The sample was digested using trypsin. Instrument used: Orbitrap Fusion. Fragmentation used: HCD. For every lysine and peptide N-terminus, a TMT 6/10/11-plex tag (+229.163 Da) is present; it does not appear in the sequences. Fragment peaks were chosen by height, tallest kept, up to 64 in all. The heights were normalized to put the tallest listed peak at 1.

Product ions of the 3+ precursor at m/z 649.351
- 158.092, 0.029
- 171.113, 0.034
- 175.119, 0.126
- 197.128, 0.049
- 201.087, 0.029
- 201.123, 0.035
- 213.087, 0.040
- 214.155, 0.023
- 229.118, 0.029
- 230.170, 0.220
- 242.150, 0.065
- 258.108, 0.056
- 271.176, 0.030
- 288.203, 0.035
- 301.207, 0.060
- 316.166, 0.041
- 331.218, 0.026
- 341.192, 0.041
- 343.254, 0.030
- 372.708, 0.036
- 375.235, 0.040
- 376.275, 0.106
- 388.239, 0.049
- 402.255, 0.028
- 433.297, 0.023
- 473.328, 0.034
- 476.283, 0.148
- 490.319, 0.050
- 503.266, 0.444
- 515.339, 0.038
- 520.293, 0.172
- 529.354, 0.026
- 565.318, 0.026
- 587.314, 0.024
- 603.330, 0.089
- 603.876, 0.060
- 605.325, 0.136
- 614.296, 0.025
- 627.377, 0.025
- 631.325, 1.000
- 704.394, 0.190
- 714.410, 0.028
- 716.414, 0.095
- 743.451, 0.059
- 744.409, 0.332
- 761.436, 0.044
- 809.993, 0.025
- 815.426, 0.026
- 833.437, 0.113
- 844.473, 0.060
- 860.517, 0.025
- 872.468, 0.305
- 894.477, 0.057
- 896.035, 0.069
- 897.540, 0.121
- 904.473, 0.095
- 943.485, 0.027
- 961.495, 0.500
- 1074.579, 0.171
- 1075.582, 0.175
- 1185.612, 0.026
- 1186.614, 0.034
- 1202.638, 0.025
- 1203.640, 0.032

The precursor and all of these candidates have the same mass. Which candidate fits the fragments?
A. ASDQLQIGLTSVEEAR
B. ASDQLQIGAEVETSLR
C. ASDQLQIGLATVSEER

It's B: ASDQLQIGAEVETSLR.

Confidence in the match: high
Fragment annotation:
175.119  y1
288.203  y2
375.235  y3
476.283  y4
605.325  y5
704.394  y6
833.437  y7
904.473  y8
961.495  y9
1074.579  y10
1202.638  y11
301.207  b1
388.239  b2
503.266  b3
631.325  b4
744.409  b5
872.468  b6
158.092  y1-NH3
271.176  y2-NH3
587.314  y5-H2O
815.426  y7-H2O
943.485  y9-H2O
1185.612  y11-NH3
614.296  b4-NH3
603.330  a4
716.414  a5
844.473  a6
171.113  IG internal
201.087  AE internal
201.123  SL internal
214.155  QL-CO internal
229.118  EV internal
242.150  QL internal
258.108  GAE internal
230.170  tag ion
1075.582  y10 isotope
1186.614  y11-NH3 isotope
1203.640  y11 isotope